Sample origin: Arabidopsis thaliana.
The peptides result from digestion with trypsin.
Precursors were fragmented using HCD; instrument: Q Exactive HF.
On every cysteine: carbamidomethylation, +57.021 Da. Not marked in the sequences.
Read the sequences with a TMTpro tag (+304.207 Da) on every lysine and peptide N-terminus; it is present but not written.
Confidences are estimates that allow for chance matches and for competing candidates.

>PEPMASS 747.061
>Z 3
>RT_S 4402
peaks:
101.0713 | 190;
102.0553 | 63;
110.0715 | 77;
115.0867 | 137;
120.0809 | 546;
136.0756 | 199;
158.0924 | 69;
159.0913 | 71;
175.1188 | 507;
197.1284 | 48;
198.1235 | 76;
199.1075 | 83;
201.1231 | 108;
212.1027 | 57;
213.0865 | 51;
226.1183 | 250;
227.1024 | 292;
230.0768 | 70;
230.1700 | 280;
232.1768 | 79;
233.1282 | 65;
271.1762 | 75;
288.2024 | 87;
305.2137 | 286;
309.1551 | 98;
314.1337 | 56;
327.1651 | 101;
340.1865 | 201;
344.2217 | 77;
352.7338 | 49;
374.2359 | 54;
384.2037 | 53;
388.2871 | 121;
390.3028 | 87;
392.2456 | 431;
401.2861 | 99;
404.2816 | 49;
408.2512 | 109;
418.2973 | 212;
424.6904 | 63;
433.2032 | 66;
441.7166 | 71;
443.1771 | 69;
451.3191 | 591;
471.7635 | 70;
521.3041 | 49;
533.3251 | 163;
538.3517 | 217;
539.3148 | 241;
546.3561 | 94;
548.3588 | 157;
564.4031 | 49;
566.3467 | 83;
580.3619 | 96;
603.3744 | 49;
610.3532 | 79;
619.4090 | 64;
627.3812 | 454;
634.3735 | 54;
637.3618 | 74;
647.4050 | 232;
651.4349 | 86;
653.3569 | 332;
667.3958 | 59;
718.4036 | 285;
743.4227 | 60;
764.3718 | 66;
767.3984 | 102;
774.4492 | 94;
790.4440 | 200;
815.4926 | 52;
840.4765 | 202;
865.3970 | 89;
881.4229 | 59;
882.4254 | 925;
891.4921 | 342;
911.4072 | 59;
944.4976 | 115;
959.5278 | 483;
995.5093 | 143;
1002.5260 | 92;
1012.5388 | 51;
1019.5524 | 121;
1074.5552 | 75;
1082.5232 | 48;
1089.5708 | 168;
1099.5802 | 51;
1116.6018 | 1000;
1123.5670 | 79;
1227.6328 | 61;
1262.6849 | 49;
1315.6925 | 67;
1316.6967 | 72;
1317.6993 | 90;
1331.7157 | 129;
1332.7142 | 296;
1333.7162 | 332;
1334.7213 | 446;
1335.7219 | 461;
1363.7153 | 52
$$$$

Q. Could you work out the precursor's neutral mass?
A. 2238.161 Da [(m/z − 1.00728) × 3].

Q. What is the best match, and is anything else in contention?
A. SFNNDLQPQTYPEILR
Est. probability: 99%

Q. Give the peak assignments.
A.
1116.60 y9
882.43 b5
120.08 imm F
175.12 y1
627.38 y5
392.25 b1
891.49 y7
653.36 b3
305.21 whole tag
539.31 b2
340.19 internal PEI
790.44 y6
136.08 imm Y
101.07 imm Q
995.51 b6
1019.55 y8
767.40 b4
327.17 internal PQT
401.29 y3
309.16 internal PQT-18
1002.53 y8-17
865.40 b5-17
288.20 y2
1123.57 b7
610.35 y5-17
271.18 y2-17
158.09 y1-17
102.06 imm E
1227.63 y10-17
1099.58 y9-17
521.30 b2-18
Another precursor seems to contribute: IQTPTDEIVVPYEK, 3+, precursor 747.43. Ions: y1 451.32, b2 546.36, y2 580.36, b3 647.41, y3 743.42, y4 840.48, b7 1089.57